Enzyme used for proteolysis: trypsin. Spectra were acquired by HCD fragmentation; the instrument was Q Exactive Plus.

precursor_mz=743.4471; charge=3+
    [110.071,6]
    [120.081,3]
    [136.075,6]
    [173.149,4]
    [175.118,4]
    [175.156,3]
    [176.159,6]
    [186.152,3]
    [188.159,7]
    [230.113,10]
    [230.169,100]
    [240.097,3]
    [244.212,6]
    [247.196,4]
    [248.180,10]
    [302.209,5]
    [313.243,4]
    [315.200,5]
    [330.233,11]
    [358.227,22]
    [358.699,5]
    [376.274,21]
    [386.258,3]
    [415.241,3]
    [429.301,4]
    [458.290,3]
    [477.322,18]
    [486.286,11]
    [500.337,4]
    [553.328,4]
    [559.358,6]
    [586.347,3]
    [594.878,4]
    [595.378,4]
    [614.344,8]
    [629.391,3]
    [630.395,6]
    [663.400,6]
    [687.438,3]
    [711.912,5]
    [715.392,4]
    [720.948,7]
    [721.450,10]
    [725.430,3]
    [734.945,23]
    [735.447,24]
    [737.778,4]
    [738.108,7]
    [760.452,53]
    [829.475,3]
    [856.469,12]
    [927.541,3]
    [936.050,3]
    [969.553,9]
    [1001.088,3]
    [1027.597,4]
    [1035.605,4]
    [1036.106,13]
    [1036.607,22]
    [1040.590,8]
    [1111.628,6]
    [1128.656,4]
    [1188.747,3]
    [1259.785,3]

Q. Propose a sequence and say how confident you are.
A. [TMT6plex]-QQQEILAAK[TMT6plex]PWTK[TMT6plex]
Certainty: 99%

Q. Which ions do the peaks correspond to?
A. whole tag = 230.169, y4 = 760.452, b9²⁺ M+1 = 735.447, b9²⁺ = 734.945, b1 = 358.227, y1 = 376.274, y2 = 477.322, b5 = 856.469, b2 = 486.286, a1 = 330.233, b6 = 969.553, b7 = 1040.590, b3 = 614.344, p-NH3³⁺ M+1 = 738.108, y7²⁺ = 630.395, y5²⁺ = 559.358, b8 = 1111.628, y3 = 663.400, p-NH3³⁺ = 737.778, y6²⁺ M+1 = 595.378, int AK[TMT6plex] = 429.301, y6²⁺ = 594.878, int AAK[TMT6plex] = 500.337, a3 = 586.347, y6 = 1188.747, y12-NH3²⁺ = 927.541, a2 = 458.290, y12²⁺ = 936.050, y7 = 1259.785

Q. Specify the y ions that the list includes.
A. y1, y2, y3, y4, y5, y6, y7 and y12.

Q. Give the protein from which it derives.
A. COP9 signalosome complex subunit 5 (Cops5, O35864), residues 35 to 47.

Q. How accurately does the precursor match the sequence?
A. Calculation gives m/z 743.4505, hence an error of -4.6 ppm.